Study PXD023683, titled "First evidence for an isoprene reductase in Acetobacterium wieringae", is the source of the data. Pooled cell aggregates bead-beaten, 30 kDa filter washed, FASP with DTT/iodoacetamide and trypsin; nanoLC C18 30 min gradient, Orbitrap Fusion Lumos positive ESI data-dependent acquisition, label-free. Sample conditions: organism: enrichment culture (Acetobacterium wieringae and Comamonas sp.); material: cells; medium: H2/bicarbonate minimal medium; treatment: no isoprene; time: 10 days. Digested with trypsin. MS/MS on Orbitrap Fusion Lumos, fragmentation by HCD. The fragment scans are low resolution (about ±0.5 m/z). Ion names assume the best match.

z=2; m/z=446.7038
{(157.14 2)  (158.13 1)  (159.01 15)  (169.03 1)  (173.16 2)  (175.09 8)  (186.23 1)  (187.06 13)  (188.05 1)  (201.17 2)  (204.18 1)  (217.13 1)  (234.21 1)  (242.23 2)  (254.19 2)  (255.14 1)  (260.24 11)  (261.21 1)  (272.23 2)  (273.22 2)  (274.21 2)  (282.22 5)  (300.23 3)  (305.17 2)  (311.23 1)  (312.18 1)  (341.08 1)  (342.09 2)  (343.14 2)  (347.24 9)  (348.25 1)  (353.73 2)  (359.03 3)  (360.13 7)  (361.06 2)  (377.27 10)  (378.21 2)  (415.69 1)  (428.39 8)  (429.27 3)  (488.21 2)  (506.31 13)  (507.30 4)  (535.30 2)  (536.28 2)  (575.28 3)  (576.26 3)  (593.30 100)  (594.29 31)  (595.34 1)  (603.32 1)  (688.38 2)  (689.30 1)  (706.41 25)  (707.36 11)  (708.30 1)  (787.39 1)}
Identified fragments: 175.09 -> y1 +R | 377.27 -> y3 +SD | 506.31 -> y4 +E | 593.30 -> y5 +S | 706.41 -> y6 +I | 187.06 -> b2 +DA | 300.23 -> b3 +I | 360.13 -> y3-NH3 | 282.22 -> b3-H2O | 159.01 -> a2 | 361.06 -> y3-NH3 iso1 | 378.21 -> y3 iso1 | 507.30 -> y4 iso1 | 594.29 -> y5 iso1 | 707.36 -> y6 iso1
Likeliest peptide: DAISESDR, probability 99%
PTMs: none | Molecular formula: C34H57N11O17 | Precursor mass error: -0.4 ppm | Observed mass: 891.393 Da